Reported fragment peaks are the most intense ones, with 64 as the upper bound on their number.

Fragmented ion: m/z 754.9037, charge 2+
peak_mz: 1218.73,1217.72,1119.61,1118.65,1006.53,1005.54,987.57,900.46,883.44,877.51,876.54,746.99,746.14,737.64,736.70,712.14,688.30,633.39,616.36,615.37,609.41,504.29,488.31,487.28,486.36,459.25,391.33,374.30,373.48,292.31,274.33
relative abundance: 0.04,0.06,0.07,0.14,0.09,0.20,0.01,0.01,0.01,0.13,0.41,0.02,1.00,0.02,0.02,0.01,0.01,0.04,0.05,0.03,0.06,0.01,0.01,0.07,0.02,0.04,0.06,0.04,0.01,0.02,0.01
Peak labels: 292.31 [b2] | 374.30 [b3-NH3] | 391.33 [b3] | 486.36 [b4-H2O] | 487.28 [b4-NH3] | 488.31 [b4-NH3 isotope] | 504.29 [b4] | 609.41 [y5] | 615.37 [b5-H2O] | 616.36 [b5-NH3] | 633.39 [b5] | 746.14 [prec-H2O^2+] | 876.54 [y8] | 877.51 [y8 isotope] | 900.46 [b8] | 987.57 [y9-H2O] | 1005.54 [y9] | 1006.53 [y9 isotope] | 1118.65 [y10] | 1119.61 [y10 isotope] | 1217.72 [y11] | 1218.73 [y11 isotope]
Leading candidate: QYVIEPAVFESVK 90%
Modifications: none; Formula: C71H109N15O21; Calculated monoisotopic mass: 1507.7922 Da; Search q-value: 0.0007; Observed mass: 1507.793 Da; Residues the ladder does not order: Q1-Y2, P6-V8, F9-K13

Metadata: The study's record names Bathymodiolus thermophilus and Bathymodiolus azoricus. Experimental condition: material: gill tissue. Digested with trypsin. Fragments were measured at unit resolution, so match them within 0.5 m/z.